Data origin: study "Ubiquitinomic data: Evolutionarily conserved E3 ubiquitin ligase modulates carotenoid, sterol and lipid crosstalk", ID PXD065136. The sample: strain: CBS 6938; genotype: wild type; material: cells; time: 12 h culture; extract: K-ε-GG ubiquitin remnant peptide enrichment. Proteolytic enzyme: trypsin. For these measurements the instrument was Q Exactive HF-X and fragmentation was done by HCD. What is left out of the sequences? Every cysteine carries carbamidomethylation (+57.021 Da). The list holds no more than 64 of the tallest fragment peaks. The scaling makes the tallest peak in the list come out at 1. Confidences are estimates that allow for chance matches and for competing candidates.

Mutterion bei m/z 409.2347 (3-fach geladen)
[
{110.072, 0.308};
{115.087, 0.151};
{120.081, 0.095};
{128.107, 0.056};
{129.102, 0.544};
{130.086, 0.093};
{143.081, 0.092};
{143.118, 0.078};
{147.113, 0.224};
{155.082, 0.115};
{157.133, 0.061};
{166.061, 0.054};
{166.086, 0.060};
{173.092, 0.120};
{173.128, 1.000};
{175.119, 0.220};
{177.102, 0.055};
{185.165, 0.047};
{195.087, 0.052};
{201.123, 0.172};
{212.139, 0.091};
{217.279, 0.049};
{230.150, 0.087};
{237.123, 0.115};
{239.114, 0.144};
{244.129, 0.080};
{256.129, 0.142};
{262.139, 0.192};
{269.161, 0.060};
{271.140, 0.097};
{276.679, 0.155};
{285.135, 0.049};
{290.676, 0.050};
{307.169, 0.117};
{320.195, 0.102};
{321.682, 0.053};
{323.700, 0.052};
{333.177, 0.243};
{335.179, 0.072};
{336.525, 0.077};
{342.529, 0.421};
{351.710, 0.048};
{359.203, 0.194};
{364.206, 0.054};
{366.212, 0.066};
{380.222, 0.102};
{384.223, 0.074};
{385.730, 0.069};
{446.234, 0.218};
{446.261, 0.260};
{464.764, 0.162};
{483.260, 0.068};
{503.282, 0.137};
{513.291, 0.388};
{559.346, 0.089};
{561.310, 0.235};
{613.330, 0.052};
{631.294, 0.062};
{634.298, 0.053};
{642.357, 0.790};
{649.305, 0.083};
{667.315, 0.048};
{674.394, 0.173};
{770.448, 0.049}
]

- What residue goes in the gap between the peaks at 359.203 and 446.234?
  Difference 87.031, in line with serine (S) (residue mass 87.032).

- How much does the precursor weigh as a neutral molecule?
  Take the m/z, subtract 1.00728, multiply what remains by 3, and you get 1224.682 Da.

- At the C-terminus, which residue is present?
  R (arginine).

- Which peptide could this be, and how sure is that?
  1) SIPGTKPVSPSR [0.99]

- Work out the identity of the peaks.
  173.128	a2+
175.119	y1+
201.123	b2+
256.129	internal-PGT
321.682	y6++
342.529	y10+++
359.203	y3+
380.222	y11+++
384.223	internal-PGTK
385.730	y7++
446.234	y4+
464.764	y9++
513.291	y10++
642.357	y6+
770.448	y7+